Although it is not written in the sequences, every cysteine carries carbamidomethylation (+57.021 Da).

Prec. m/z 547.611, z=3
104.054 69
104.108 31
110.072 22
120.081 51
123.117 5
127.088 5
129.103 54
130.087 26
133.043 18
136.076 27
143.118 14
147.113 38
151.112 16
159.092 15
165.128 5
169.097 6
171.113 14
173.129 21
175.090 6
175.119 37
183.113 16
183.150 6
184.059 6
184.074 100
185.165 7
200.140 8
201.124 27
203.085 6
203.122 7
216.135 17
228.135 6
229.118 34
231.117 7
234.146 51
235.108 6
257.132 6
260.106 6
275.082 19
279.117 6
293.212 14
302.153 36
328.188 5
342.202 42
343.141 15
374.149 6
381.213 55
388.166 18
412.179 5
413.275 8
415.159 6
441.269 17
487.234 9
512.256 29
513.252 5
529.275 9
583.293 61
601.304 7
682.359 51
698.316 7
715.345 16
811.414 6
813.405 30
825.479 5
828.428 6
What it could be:
* LDIVCNIMVAMFSK | confident
Calculated mass: 1639.8136 Da
Matched intensity: 70%
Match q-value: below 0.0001
Source protein: phenylalanine--tRNA ligase (NCU08888, Q1K6A2)
Taxon: Neurospora crassa
Neutral mass: 1639.811 Da
Stretches of unproven order: L1-D2
Assigned peaks: {"147.11": "y1", "234.15": "y2", "381.21": "y3", "512.26": "y4", "583.29": "y5", "682.36": "y6", "813.41": "y7", "229.12": "b2", "342.20": "b3", "441.27": "b4", "601.30": "b5", "715.35": "b6", "828.43": "b7", "129.10": "y1-H2O", "130.09": "y1-NH3", "216.14": "y2-H2O", "698.32": "b6-NH3", "811.41": "b7-NH3", "201.12": "a2", "413.28": "a4", "143.12": "int. VA-CO", "171.11": "int. VA", "175.09": "int. AM-CO", "200.14": "int. NI-CO", "203.09": "int. AM", "203.12": "int. MV-CO", "228.14": "int. NI", "231.12": "int. MV", "235.11": "int. FS", "260.11": "int. VC", "275.08": "int. CN", "279.12": "int. MF", "302.15": "int. MVA", "328.19": "int. DIV", "374.15": "int. VCN", "388.17": "int. CNI", "487.23": "int. IVCN", "104.05": "immonium M", "120.08": "immonium F", "133.04": "immonium C(cam)"}

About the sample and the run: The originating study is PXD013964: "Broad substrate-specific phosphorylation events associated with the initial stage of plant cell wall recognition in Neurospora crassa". The biological source of the sample is Neurospora crassa. Sample conditions: strain: FGSC 2489; genotype: wild type; medium: Vogel's salts, pre-grown on 2% sucrose; treatment: cellobiose; dose: 0.5%; time: 2 minute. Protease for the digest: trypsin. Acquired on Q Exactive.